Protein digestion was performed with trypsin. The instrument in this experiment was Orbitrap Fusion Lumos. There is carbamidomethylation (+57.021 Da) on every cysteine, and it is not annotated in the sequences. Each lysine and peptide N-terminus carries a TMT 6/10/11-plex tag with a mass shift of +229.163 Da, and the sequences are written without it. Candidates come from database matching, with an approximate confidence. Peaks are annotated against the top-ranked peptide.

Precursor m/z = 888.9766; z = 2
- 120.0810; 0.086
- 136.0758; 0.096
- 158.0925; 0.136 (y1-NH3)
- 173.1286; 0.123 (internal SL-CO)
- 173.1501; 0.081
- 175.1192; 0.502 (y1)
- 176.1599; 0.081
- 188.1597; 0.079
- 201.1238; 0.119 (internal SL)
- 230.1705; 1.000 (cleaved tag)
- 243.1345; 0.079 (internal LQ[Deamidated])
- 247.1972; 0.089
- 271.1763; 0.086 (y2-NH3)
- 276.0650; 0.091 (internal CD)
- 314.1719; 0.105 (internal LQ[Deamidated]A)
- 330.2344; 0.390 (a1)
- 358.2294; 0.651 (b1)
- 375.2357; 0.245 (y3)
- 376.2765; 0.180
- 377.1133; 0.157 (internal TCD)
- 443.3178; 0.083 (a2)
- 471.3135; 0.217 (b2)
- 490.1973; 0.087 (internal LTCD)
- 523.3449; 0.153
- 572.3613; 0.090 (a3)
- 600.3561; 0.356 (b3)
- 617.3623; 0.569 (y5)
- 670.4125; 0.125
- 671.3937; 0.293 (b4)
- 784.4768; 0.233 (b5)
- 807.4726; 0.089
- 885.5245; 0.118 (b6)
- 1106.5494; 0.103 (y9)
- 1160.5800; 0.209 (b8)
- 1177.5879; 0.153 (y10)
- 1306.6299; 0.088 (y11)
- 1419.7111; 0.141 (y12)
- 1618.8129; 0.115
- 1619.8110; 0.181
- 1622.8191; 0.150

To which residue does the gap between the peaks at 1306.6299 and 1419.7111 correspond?
Observed 113.0812, residue mass 113.0841, matched to leucine or isoleucine (L/I).

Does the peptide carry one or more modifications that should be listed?
Yes, the following: deamidation on Q3.

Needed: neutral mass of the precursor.
1775.939 Da, from (m/z − 1.00728) × 2.

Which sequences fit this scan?
QLQ[Deamidated]ALTCDLESLR
Estimated confidence: near certain, 99%

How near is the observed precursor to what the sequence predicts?
Since the calculated m/z is 888.9718, the error works out to +5.4 ppm.

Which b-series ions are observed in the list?
b1, b2, b3, b4, b5, b6 and b8.